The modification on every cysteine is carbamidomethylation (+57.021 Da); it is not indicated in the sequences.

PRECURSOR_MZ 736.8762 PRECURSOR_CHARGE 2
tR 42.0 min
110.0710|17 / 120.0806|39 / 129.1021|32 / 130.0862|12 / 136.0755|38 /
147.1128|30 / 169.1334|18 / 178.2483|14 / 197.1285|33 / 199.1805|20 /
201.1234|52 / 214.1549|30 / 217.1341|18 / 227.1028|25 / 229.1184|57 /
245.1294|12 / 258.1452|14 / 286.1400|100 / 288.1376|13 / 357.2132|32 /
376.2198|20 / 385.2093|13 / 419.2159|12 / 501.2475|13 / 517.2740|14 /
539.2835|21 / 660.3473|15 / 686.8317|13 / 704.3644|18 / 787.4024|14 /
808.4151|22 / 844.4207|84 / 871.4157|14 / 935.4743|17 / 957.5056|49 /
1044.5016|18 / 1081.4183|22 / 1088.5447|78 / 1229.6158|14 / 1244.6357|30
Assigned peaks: b3 (286.1400) | y7 (844.4207) | y9 (1088.5447) | b2 (229.1184) | a2 (201.1234) | y8 (957.5056) | imm F (120.0806) | imm Y (136.0755) | a4 (357.2132) | y1-18 (129.1021) | y11 (1244.6357) | y1 (147.1128) | y4 (539.2835) | y3 (376.2198) | a3 (258.1452) | y6 (787.4024) | b4 (385.2093) | internal-GVM (288.1376) | y1-17 (130.0862)
Interpretation: VEGVMLGFTYTQK (0.99)
PTMs: none
Share of listed intensity explained: 66%
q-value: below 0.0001
Observed mass: 1471.738 Da

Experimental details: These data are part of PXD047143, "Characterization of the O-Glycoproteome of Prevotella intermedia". This one is from Prevotella intermedia ATCC 25611 = DSM 20706. Enzyme: trypsin. The instrument used was Orbitrap Fusion Lumos.